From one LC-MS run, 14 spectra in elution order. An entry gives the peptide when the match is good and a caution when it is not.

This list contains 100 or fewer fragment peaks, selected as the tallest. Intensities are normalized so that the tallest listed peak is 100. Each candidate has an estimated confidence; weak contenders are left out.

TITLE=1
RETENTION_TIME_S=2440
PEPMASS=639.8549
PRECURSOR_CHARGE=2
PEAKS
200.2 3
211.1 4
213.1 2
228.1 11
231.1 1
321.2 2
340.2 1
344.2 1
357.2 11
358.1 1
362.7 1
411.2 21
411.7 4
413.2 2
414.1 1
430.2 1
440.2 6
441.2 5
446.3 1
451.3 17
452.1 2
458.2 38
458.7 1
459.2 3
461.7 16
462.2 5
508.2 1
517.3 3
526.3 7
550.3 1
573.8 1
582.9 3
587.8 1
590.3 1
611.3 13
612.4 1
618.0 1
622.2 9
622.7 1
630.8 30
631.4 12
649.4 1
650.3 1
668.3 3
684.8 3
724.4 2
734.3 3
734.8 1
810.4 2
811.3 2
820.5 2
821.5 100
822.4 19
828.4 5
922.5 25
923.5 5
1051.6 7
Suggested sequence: NLETPLC[+57.0215]K[+304.2071]
Match confidence: high, 99%
Theoretical neutral mass: 1277.6974 Da; Taxon: Homo sapiens; Order not shown by the fragments: none
Fragment annotation:
200.2 a2
211.1 b2-NH3
228.1 b2
357.2 b3
358.1 b3 13C
411.2 y4^2
440.2 b4-H2O
451.3 y1
452.1 y1 13C
458.2 b4
461.7 y5^2
517.3 y6-H2O^2
526.3 y6^2
582.9 y7^2
611.3 y2
612.4 y2 13C
630.8 precursor-H2O^2
668.3 b6
724.4 y3
811.3 b7-NH3
821.5 y4
822.4 y4 13C
828.4 b7
922.5 y5
923.5 y5 13C
1051.6 y6

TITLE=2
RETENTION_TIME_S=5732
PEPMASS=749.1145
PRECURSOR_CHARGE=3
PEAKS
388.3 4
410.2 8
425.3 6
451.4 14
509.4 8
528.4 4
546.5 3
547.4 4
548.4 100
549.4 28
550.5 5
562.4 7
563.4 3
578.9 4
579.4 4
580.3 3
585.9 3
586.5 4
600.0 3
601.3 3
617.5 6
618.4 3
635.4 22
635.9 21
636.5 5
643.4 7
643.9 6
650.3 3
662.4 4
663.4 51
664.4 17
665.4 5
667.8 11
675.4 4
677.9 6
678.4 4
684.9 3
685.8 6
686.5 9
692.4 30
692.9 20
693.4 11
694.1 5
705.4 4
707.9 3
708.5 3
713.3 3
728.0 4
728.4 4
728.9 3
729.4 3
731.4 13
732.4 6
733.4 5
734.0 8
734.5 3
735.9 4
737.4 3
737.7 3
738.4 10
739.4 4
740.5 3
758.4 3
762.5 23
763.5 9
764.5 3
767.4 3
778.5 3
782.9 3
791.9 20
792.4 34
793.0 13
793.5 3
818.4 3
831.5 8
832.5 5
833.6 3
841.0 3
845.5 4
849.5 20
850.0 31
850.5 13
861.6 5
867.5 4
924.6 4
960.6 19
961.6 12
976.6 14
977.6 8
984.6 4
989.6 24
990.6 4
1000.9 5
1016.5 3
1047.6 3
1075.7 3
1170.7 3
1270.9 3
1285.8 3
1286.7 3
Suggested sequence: DVAIK[+304.2071]EPLVDVVDPK[+304.2071]
Match confidence: high, 99%
Theoretical neutral mass: 2244.3226 Da; Taxon: Homo sapiens; Order not shown by the fragments: D1-K5, P7-L8
Fragment annotation:
451.4 y1
548.4 y2
549.4 y2 13C
635.4 b9^2
643.4 y9^2
663.4 y3
664.4 y3 13C
692.4 b10^2
707.9 y10^2
762.5 y4
763.5 y4 13C
792.4 b12^2
831.5 b5
832.5 b5 13C
850.0 b13^2
861.6 y5
960.6 b6
961.6 b6 13C
976.6 y6
977.6 y6 13C
1075.7 y7
1170.7 b8
1285.8 y9
1286.7 y9 13C

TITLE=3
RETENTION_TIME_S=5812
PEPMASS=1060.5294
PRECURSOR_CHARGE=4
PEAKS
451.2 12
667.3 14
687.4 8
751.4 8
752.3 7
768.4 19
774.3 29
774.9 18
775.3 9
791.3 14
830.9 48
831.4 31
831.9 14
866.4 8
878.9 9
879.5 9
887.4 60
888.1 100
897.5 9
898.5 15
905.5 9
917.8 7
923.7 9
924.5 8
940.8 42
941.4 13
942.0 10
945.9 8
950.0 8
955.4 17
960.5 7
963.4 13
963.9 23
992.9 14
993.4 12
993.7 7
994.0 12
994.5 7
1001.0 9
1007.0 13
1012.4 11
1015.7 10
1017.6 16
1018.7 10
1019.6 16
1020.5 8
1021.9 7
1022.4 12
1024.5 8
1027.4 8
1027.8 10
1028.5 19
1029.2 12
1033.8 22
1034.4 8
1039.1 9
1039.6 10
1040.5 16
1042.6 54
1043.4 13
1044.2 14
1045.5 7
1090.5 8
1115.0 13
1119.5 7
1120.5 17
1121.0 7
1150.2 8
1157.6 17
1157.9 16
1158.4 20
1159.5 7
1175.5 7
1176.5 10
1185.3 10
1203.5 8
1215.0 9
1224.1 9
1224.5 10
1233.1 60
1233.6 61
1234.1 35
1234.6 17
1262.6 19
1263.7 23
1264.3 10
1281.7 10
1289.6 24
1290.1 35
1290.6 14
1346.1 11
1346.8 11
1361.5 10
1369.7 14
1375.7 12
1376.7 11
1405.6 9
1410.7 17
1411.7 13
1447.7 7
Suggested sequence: [+304.2071]-IEEDNLTYQHLLPESPEPSASHALSDYETSEK[+304.2071] with an M+1 precursor
Match confidence: high, 98%
Theoretical neutral mass: 4237.0836 Da; Taxon: Homo sapiens; Order not shown by the fragments: I1-D4, L6-T7, Y8-Q9, P13-S15, P16-A23, D26-Y27, S30-E31
Fragment annotation:
451.2 y1
667.3 y3
768.4 y4
791.3 b4
830.9 b11^2
879.5 y5-H2O
887.4 b12^2 or b5-H2O
897.5 y5
905.5 b5
1044.2 b15^2
1119.5 b7
1150.2 y28^3
1175.5 y7
1233.6 y20^2
1262.6 y8
1290.1 y21^2
1346.1 y22^2
1375.7 y9
1376.7 y9 13C
1410.7 b9
1411.7 b9 13C

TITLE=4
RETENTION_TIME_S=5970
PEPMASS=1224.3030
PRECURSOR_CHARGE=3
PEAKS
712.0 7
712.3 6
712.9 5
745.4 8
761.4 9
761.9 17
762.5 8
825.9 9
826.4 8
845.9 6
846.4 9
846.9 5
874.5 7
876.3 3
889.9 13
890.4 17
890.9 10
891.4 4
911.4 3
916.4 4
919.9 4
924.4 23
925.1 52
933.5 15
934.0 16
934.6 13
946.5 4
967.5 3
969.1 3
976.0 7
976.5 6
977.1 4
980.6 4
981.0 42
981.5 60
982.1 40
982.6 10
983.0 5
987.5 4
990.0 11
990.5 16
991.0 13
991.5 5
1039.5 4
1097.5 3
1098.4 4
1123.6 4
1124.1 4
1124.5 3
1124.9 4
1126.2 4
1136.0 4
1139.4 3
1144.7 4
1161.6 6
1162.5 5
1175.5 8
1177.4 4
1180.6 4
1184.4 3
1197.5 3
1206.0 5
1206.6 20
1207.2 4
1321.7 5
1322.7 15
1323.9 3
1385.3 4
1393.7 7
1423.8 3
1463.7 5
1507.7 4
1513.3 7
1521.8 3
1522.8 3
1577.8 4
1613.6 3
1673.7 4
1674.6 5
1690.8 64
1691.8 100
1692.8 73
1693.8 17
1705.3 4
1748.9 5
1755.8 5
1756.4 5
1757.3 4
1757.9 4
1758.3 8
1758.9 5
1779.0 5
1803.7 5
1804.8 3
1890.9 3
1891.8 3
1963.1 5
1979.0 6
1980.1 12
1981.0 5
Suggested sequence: [+304.2071]-EAEK[+304.2071]ENLVEQSIPSNAC[+57.0215]SSLEVEAAISR with an M+2 precursor
Match confidence: low, 40%
Could also be: [+304.2071]-EAEK[+304.2071]EN[+0.9840]LVEQSIPSNAC[+57.0215]SSLEVEAAISR with an M+1 precursor, very low, 35%; [+304.2071]-EAEK[+304.2071]ENLVEQSIPSN[+0.9840]AC[+57.0215]SSLEVEAAISR with an M+1 precursor, very low, 15%
Either deamidation, or the instrument picked a heavier isotope.
Taxon: Homo sapiens
Fragment annotation, taking the likeliest candidate:
745.4 y7
761.9 b8^2
825.9 b9^2
846.4 y16^2
874.5 y8
890.4 b10^2
934.0 b11^2
987.5 y9
990.5 b12^2
1124.1 y21^2
1161.6 y11
1162.5 y11 13C
1180.6 y22^2
1321.7 y12
1521.8 b8
1522.8 b8 13C
1690.8 y16
1779.0 b10
1803.7 y17
1804.8 y17 13C
1890.9 y18
1891.8 y18 13C
1979.0 b12

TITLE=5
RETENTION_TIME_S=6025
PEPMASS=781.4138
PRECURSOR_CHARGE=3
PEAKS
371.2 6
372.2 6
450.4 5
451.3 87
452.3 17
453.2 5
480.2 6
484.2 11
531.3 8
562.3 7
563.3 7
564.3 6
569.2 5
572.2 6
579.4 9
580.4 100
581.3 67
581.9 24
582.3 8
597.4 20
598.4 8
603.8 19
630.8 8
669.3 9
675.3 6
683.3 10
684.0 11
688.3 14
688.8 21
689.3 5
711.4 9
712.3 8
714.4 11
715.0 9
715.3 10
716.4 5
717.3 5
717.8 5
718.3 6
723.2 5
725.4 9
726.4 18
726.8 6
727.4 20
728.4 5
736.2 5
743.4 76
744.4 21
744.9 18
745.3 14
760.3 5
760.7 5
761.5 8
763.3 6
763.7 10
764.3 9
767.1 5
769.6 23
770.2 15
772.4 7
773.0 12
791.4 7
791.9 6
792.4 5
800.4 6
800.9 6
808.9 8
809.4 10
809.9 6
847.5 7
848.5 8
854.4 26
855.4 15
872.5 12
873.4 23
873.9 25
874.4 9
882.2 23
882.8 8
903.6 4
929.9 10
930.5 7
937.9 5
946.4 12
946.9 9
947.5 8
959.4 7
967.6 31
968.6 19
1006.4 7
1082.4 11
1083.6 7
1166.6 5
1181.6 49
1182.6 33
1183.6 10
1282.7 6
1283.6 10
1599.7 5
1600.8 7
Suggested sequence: IQEIIEQLDVTTSEYEK[+304.2071]
Match confidence: high, 99%
Theoretical neutral mass: 2341.2225 Da; Taxon: Homo sapiens; Order not shown by the fragments: I1-E3
Fragment annotation:
371.2 b3
451.3 y1
452.3 y1 13C
484.2 b4
562.3 y2-H2O
563.3 y2-NH3
579.4 b5-H2O
580.4 y2
597.4 b5
598.4 b5 13C
630.8 y8^2
683.3 b12-H2O^2
688.8 y9^2
725.4 y3-H2O
726.4 b6
743.4 y3
744.4 y3 13C
744.9 y10^2
791.4 b14-H2O^2
809.4 y11^2
854.4 b7 or y4-H2O
872.5 y4
873.9 y12^2
882.2 b15^2
929.9 y13^2
946.4 b16^2
959.4 y5
967.6 b8
968.6 b8 13C
1082.4 b9
1083.6 b9 13C
1181.6 b10
1182.6 b10 13C
1282.7 b11

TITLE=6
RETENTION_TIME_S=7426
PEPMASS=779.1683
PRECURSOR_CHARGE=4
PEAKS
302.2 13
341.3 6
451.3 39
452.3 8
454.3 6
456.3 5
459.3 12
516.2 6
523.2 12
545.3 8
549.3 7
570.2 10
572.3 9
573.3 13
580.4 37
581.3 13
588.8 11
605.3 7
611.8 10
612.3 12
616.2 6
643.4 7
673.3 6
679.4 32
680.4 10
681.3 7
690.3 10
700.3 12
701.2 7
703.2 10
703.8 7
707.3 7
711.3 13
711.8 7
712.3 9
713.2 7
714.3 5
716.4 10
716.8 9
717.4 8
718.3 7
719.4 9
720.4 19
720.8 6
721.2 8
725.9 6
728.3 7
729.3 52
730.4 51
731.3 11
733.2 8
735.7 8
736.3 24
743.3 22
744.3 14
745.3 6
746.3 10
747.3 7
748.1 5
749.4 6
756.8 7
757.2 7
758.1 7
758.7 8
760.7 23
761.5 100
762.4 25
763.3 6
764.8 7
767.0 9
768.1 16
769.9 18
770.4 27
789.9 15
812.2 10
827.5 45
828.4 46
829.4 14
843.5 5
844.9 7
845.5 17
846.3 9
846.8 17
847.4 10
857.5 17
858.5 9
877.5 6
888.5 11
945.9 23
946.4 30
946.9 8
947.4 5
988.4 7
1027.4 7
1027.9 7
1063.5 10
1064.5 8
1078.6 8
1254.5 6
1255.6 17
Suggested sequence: [+304.2071]-EEENASVIDSAELQAYPALVVEK[+304.2071] with an M+1 precursor
Match confidence: fairly high, 90%
Theoretical neutral mass: 3111.6473 Da; Taxon: Homo sapiens; Order not shown by the fragments: E1-A5, S6-V7, I8-E12, L13-A15, Y16-V20
Fragment annotation:
451.3 y1
452.3 y1 13C
545.3 b2-H2O
580.4 y2
581.3 y2 13C
611.8 y8^2
679.4 y3
680.4 y3 13C
716.4 b11-H2O^2
761.5 y4-NH3
762.4 y4-NH3 13C
768.1 y11^2
789.9 b12^2
877.5 b5
945.9 b15^2
1063.5 b7
1064.5 b7 13C

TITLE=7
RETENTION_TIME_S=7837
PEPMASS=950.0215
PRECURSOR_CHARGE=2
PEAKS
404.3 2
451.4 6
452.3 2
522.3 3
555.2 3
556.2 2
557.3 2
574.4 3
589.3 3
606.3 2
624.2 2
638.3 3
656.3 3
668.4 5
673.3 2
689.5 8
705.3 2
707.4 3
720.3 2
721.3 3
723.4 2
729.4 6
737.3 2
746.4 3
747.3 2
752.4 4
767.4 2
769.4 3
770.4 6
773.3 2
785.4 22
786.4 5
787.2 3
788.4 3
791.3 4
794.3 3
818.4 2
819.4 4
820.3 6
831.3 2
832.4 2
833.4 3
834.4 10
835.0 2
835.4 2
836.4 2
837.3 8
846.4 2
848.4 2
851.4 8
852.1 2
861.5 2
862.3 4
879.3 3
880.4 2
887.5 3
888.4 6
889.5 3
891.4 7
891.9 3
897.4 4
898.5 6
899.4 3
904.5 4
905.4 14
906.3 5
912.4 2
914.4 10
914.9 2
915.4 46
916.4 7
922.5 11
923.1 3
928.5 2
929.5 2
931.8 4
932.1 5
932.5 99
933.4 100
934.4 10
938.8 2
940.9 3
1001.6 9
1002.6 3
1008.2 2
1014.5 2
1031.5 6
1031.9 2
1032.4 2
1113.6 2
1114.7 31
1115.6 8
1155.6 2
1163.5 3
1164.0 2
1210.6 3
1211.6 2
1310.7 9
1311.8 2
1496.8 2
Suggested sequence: [+304.2071]-VGLDPSQLPVGEN[+0.9840]GIV
Match confidence: fairly high, 85%
Could also be: something unlisted, very low, 15%
Theoretical neutral mass: 1898.0321 Da; Taxon: Homo sapiens; Order not shown by the fragments: G2-L3, P5-Q7, P9-V10, G11-V16
Fragment annotation:
404.3 b1
574.4 b3
589.3 y6
689.5 b4
767.4 y8-H2O
785.4 y8
898.5 y9
899.4 y9 13C
1001.6 b7
1002.6 b7 13C
1114.7 b8
1115.6 b8 13C
1210.6 y12
1310.7 b10
1311.8 b10 13C

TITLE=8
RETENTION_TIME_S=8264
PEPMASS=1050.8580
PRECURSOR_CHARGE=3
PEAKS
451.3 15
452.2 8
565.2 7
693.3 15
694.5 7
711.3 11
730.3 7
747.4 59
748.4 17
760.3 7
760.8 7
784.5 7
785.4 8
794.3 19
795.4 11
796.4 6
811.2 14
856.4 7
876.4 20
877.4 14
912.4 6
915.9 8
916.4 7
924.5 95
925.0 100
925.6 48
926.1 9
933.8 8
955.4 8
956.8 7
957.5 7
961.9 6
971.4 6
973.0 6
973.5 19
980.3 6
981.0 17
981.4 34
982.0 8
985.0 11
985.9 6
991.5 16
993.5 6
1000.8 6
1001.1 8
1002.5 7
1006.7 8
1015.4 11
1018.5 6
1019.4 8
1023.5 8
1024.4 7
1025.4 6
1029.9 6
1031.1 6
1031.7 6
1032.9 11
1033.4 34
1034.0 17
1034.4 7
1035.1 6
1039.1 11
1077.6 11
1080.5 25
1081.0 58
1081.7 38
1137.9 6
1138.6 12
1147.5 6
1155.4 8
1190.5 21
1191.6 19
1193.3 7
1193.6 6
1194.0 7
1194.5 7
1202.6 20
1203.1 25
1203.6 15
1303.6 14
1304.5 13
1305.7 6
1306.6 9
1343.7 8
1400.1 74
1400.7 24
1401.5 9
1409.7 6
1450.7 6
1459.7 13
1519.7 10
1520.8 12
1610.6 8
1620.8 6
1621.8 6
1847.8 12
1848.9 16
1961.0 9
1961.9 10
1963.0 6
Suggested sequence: [+304.2071]-M[+15.9949]IQTPDADLDVTNIIQADEPTTLTTN
Match confidence: high, 99%
Theoretical neutral mass: 3149.5610 Da; Taxon: Homo sapiens; Cleavage: one end was not made by the enzyme; Order not shown by the fragments: M1-I2, P5-A7, D8-L9, D10-V11, N13-I14, Q16-A17, P20-T24, T25-N26
Fragment annotation:
565.2 b2
693.3 b3
694.5 b3 13C
747.4 y7
748.4 y7 13C
794.3 b4
795.4 b4 13C
876.4 y8
877.4 y8 13C
924.5 b14^2
973.5 y9-H2O
981.4 b15^2
991.5 y9
1077.6 b7
1081.0 b17^2
1190.5 y11
1191.6 y11 13C
1193.6 b19-H2O^2
1203.1 b19^2
1303.6 y12
1304.5 y12 13C
1305.7 b9
1400.1 b23-H2O^2
1459.7 b24^2
1519.7 b11
1620.8 b12
1621.8 b12 13C
1847.8 b14
1848.9 b14 13C
1961.0 b15
1961.9 b15 13C

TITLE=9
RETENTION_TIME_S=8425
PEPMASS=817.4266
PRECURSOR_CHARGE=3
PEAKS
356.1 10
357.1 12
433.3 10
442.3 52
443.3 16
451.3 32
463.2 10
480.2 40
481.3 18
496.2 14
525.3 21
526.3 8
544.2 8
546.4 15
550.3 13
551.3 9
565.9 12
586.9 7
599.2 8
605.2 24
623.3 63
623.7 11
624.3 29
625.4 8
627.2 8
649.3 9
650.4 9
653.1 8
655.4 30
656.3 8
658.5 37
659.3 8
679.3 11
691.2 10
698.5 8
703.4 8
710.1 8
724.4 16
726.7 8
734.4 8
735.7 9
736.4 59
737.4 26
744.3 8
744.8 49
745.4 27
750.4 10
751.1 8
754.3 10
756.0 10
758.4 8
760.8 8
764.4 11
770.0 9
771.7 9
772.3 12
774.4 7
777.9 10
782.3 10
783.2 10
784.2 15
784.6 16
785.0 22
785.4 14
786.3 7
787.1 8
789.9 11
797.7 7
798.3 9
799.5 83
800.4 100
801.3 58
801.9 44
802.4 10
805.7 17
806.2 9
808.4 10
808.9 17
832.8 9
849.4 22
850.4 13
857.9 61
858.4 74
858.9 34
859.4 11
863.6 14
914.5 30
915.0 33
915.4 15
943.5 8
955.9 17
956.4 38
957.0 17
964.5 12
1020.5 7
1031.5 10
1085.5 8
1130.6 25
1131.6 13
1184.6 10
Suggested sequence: [+304.2071]-QLPDC[+57.0215]IVGEDGLILT[+79.9663]PLGR
Match confidence: high, 98%
Theoretical neutral mass: 2449.2613 Da; Taxon: Homo sapiens; Order not shown by the fragments: P3-D4, C5-I6, G8-G11, P16-R19
Fragment annotation:
433.3 b1
442.3 y4
443.3 y4 13C
525.3 y5-H3PO4
526.3 y5-H3PO4 13C
546.4 b2
605.2 y5-H2O
623.3 y5
736.4 y6
737.4 y6 13C
744.8 b11^2
758.4 b4
785.0 precursor-H3PO4^3
801.9 b12^2
849.4 y7
850.4 y7 13C
858.4 b13^2
914.5 b14^2
1031.5 b6
1130.6 b7
1131.6 b7 13C

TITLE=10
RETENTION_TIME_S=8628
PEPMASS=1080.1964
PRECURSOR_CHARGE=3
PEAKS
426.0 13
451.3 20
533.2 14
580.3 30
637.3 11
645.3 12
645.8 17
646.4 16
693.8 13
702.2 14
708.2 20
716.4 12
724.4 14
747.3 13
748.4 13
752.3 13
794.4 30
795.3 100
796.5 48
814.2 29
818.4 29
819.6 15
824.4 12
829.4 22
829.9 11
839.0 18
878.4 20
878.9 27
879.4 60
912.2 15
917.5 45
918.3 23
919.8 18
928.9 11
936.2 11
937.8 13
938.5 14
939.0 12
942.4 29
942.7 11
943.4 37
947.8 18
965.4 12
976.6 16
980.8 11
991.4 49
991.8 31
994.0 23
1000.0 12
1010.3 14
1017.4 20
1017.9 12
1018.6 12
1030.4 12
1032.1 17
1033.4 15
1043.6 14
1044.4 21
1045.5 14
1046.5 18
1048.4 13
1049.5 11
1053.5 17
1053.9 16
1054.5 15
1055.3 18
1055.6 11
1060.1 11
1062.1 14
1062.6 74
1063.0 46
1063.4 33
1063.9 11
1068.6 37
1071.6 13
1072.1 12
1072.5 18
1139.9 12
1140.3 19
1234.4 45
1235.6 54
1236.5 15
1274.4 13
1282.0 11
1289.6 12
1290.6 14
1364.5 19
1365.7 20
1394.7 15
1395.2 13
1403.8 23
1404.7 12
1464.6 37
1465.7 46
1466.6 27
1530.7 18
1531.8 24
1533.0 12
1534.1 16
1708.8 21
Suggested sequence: [+304.2071]-EVTLAVENELQGSVTEYEFSQEEFR with an M+1 precursor
Match confidence: fairly high, 95%
Theoretical neutral mass: 3236.5686 Da; Taxon: Homo sapiens; Order not shown by the fragments: E1-V2, T3-L4, N8-E9, L10-Q11, S13-V14, T15-E16, E23-R25
Fragment annotation:
451.3 y3
533.2 b2
580.3 y4
708.2 y5
747.3 b4
794.4 b12^2
795.3 y6
796.5 y6 13C
818.4 b5
819.6 b5 13C
878.4 b14-H2O^2
917.5 b6
942.4 y7
1046.5 b7
1071.6 y8
1234.4 y9
1289.6 b9
1464.6 y11
1530.7 b11

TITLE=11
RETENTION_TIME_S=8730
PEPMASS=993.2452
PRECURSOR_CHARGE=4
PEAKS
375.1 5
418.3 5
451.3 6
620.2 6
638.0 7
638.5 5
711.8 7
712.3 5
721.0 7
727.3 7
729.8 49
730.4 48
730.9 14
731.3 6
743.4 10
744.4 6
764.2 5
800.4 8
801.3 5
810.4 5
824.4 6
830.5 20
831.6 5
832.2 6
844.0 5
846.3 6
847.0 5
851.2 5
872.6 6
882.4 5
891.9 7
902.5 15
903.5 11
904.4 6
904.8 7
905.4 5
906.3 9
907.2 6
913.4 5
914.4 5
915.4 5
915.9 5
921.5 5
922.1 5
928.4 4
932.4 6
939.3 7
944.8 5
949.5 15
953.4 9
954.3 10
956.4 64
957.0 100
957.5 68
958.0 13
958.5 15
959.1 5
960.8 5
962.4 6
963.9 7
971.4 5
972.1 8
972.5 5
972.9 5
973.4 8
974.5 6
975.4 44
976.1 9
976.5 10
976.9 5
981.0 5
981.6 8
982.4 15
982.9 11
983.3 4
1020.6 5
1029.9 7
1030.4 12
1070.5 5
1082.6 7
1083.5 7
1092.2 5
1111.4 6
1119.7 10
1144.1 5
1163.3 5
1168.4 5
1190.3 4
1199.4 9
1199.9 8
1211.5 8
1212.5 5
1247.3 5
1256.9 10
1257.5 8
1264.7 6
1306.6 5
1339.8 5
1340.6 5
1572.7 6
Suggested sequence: [+304.2071]-LSFSDDIEQTMEEEVPQDIPPTELHFGEK[+304.2071] with an M+1 precursor
Match confidence: fairly high, 85%
Could also be: something unlisted, very low, 15%
Theoretical neutral mass: 3967.9534 Da; Taxon: Homo sapiens; Order not shown by the fragments: S2-I7, T10-V15, P16-I19, T22-L24, H25-E28
Fragment annotation:
418.3 b1
451.3 y1
729.8 y10^2
921.5 y5
957.0 y14^2
1082.6 b7
1199.4 b18^2 or y18^2
1211.5 b8
1212.5 b8 13C
1264.7 y8
1339.8 b9

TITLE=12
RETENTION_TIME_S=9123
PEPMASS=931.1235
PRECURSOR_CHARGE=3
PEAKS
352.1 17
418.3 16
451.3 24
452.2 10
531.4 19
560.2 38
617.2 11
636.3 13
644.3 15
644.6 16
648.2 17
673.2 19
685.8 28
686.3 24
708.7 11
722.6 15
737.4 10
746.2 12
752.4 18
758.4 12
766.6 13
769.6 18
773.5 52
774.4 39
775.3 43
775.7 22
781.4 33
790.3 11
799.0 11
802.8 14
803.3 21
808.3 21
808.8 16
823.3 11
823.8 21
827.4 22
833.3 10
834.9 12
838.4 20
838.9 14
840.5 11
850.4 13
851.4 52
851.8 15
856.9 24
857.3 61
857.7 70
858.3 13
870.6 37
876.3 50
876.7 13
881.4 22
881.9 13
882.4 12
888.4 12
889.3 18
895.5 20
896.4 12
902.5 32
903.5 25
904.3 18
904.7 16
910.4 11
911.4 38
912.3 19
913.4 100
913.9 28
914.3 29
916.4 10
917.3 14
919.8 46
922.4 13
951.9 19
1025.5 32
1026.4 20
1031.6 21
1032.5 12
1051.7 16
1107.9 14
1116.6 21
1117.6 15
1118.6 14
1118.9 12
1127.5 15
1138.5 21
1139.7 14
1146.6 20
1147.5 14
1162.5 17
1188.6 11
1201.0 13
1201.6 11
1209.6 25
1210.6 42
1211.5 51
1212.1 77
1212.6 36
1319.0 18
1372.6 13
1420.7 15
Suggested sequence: no peptide assigned

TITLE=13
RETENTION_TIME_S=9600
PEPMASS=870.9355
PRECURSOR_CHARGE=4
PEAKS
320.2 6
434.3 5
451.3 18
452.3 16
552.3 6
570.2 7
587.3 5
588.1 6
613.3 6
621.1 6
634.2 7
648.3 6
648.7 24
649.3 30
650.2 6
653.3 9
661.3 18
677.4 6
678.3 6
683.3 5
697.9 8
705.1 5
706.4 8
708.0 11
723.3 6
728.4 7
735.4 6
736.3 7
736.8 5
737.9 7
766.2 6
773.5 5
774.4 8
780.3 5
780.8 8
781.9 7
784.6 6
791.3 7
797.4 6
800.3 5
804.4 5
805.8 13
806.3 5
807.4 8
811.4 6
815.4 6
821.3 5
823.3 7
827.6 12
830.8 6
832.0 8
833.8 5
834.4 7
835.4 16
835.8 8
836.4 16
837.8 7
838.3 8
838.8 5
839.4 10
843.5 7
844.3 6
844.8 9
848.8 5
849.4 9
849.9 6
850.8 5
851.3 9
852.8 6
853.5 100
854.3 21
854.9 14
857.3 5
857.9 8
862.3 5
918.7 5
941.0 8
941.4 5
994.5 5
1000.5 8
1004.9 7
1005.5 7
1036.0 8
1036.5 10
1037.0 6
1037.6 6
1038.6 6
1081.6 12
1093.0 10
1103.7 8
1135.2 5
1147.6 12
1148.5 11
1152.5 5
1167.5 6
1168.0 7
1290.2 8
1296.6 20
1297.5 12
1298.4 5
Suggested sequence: [+304.2071]-EVQLEEDPDLQLPFLLPEDGYSC[+57.0215]DVVR with an M+1 precursor
Match confidence: fairly high, 90%
Theoretical neutral mass: 3478.7139 Da; Taxon: Homo sapiens; Order not shown by the fragments: V2-Q3, E5-D7, P8-P13, F14-L15, P17-Y21, C23-R27
Fragment annotation:
434.3 b1
648.3 y5
661.3 b3
735.4 y6
774.4 b4
835.4 y14^2
1036.5 b15^2
1093.0 b16^2
1147.6 b7
1148.5 b7 13C
1296.6 y11
1297.5 y11 13C

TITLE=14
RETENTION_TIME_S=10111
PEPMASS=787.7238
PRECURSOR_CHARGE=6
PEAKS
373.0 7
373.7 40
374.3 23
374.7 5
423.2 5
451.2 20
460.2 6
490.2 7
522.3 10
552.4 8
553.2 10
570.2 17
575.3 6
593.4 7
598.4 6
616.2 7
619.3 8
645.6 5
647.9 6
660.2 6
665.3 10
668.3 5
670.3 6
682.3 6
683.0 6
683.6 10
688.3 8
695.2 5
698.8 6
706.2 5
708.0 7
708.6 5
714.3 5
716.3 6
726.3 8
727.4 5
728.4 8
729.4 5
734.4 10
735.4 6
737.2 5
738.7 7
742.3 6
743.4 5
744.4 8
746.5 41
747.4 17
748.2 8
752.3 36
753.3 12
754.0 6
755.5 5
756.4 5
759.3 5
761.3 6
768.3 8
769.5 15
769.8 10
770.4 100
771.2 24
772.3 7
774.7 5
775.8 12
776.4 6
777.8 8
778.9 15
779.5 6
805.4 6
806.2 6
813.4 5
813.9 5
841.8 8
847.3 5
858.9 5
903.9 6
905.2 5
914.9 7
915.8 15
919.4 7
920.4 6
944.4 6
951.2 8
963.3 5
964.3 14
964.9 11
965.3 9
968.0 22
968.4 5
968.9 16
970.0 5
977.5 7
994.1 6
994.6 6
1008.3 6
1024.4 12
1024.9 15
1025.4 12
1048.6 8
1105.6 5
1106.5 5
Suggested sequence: [+304.2071]-GQEEGGGWDVEEDLELPPELDISPGAAGGAEDGFFVPPTK[+304.2071] with an M+1 precursor
Match confidence: fairly high, 90%
Theoretical neutral mass: 4719.3001 Da; Taxon: Homo sapiens; Order not shown by the fragments: G1-Q2, E4-G5, D9-V36
Fragment annotation:
373.7 y4^2
451.2 y1
490.2 b2
552.4 y2
619.3 b3
728.4 y4-H2O
746.5 y4
747.4 y4 13C
805.4 b5
919.4 b7
1105.6 b8

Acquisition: The sample was obtained from Homo sapiens. Conditions of this sample: strain: Ramos; material: cells; extract: streptavidin enrichment of probe-labelled proteins (protein-directed ABPP); method: TMT multiplex, MS3, Orbitrap; multiplexed conditions: DMSO or competitors FWG-1A, FWG-1B, FWG-2A, FWG-2B (50 µM, 3 h) followed by alkyne probes FWG-3A, FWG-3B, FWG-4A, FWG-4B (10 µM, 1 h); fraction: 05. The protease used was trypsin. Fragmentation by CID. Expect fragment mass errors of up to 0.5 m/z.